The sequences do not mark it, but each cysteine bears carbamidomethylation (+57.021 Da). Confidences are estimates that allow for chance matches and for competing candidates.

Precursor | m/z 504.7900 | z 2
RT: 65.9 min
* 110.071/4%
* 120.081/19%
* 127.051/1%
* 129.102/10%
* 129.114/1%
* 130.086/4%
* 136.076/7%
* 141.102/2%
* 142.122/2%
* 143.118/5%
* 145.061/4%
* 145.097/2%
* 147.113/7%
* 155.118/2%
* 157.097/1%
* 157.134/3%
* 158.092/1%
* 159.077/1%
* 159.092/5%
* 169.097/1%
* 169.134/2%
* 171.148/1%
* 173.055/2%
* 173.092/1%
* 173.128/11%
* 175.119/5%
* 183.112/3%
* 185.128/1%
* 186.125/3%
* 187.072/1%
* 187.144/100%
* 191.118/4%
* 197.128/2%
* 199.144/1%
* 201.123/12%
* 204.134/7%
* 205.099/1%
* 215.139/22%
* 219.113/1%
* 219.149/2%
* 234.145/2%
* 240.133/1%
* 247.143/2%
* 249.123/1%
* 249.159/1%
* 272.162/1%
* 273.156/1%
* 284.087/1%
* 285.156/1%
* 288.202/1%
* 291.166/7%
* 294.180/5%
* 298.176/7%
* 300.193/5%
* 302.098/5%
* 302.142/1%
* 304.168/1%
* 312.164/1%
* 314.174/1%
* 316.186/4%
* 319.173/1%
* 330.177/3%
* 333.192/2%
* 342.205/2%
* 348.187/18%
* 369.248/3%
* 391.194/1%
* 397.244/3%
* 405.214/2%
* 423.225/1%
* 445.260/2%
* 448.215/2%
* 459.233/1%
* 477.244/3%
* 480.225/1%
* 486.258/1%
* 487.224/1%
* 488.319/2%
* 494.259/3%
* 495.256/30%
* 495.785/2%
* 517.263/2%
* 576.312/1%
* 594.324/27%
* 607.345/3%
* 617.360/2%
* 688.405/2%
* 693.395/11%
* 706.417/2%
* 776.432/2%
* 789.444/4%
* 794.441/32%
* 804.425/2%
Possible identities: {"TLTVVFGSGK": "99%"}
Modified residues: none
Elemental formula: C46H77N11O14
Intensity explained: 76%
Bonds covered: 8 of 9
Protein match: Uncharacterized protein (Rmet_2632, Q1LK17)
Organism: Cupriavidus metallidurans
Neutral mass: 1007.565 Da
Order not fixed by the main ion series: T1-L2
Identified fragments: immonium F at 120.081, int. GS-H2O at 127.051, y1-H2O at 129.102, y1-NH3 at 130.086, int. GS at 145.061, y1 at 147.113, int. VV-CO at 171.148, int. TV-CO at 173.128, int. TV-H2O at 183.112, y2-H2O at 186.125, a2 at 187.144, b2-H2O at 197.128, int. VV at 199.144, int. TV at 201.123, y2 at 204.134, int. FG at 205.099, b2 at 215.139, int. VF-CO at 219.149, int. VF at 247.143, y3-H2O at 273.156, y3 at 291.166, b3-H2O at 298.176, int. TVV at 300.193, int. VFG at 304.168, b3 at 316.186, y4-H2O at 330.177, y4 at 348.187, int. VFGS at 391.194, b4-H2O at 397.244, y9-H2O++ at 445.260, y5-H2O at 477.244, y5 at 495.256, prec-H2O++ at 495.785, y6-H2O at 576.312, y6 at 594.324, y7 at 693.395, y8-H2O at 776.432, y8 at 794.441

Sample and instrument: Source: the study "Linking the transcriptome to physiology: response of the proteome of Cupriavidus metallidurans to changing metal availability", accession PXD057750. Derived from Cupriavidus metallidurans CH34. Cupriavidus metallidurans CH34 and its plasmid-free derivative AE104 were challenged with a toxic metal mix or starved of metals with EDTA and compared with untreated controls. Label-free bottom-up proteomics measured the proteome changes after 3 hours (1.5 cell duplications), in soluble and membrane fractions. Conditions of this sample: medium: Tris-buffered mineral salt medium with sodium gluconate. Enzyme used for proteolysis: trypsin. Which instrument and fragmentation? Orbitrap Exploris 480 and HCD.